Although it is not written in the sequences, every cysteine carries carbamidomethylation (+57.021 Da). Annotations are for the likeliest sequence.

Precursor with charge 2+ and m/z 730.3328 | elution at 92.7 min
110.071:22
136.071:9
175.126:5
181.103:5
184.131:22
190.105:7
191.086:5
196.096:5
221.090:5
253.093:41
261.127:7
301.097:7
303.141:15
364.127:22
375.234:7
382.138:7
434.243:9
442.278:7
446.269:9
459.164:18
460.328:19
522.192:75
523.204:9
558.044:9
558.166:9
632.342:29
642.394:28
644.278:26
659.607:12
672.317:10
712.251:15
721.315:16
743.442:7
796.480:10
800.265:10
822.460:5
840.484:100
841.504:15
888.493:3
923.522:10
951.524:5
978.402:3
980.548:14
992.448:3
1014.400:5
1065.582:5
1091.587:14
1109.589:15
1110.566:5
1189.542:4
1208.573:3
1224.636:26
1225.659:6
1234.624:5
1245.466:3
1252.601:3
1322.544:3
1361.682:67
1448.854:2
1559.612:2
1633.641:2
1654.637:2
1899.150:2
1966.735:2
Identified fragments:
  446.269 y4+
  642.394 y6+ +PV
  743.442 y7+ +T
  840.484 y8+ +P
  253.093 b2+ +HD
  382.138 b3+ +E
  1014.400 b9+
  923.522 y9-H3PO4+
  980.548 y10-H3PO4+
  1109.589 y11-H3PO4+
  1189.542 y11-H2O+
  1224.636 y12-H3PO4+
  364.127 b3-H2O+
  522.192 b5-H3PO4+
  800.265 b7-H2O+
  721.315 prec-H2O++
  110.071 immonium H
Proposed peptide: HDEGT[Phospho]PTPVTIGR (99%)
Mods: phosphorylation on T5
Calculated mass: 1458.6504 Da
Precursor mass error: +0.4 ppm
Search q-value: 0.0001
Order not fixed by the main ion series: H1-D2, G4-T5, P8-V9, T10-R13

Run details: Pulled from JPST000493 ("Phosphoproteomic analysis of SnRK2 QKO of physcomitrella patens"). Sample details: organism: Physcomitrella patens. Proteins were digested with trypsin. The spectra were recorded on TripleTOF 5600.